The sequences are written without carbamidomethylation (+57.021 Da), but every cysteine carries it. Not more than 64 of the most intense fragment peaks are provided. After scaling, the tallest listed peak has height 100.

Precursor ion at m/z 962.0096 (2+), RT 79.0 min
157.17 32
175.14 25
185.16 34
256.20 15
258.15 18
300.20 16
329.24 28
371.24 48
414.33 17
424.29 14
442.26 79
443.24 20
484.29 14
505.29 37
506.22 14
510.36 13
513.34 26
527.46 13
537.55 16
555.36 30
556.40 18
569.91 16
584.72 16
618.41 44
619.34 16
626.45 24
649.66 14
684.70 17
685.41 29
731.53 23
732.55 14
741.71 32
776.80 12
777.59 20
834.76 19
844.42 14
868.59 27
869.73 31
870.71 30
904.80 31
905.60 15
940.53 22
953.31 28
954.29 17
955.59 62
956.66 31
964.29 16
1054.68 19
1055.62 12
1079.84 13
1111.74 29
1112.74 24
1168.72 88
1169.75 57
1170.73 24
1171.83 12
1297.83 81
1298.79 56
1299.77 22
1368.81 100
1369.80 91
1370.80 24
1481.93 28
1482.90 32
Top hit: AIADALAEGGVSHLICVAR
Confidence: 0.99
Modifications: only the fixed ones
Explained intensity: 73%
Cleavages seen: 15 of 18
Annotated peaks: 175.14: y1, 505.29: y4, 618.41: y5, 731.53: y6, 868.59: y7, 955.59: y8, 1054.68: y9, 1111.74: y10, 1168.72: y11, 1297.83: y12, 649.66: y12++, 1368.81: y13, 1481.93: y14, 741.71: y14++, 834.76: y16++, 185.16: b2, 256.20: b3, 371.24: b4, 442.26: b5, 555.36: b6, 626.45: b7, 1055.62: b12, 424.29: b5-H2O, 157.17: a2, 414.33: a5, 527.46: a6, 940.53: a11, 953.31: prec-H2O++, 443.24: b5 isotope, 506.22: y4 isotope, 619.34: y5 isotope, 732.55: y6 isotope, 956.66: y8 isotope, 1112.74: y10 isotope, 1169.75: y11 isotope, 1298.79: y12 isotope, 1369.80: y13 isotope, 1482.90: y14 isotope

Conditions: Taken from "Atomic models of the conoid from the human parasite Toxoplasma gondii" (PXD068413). Sample organism: Toxoplasma gondii. The digest was prepared with trypsin. The mass spectrometer was Orbitrap Eclipse. Low-resolution MS/MS; allow 0.5 m/z on fragment masses.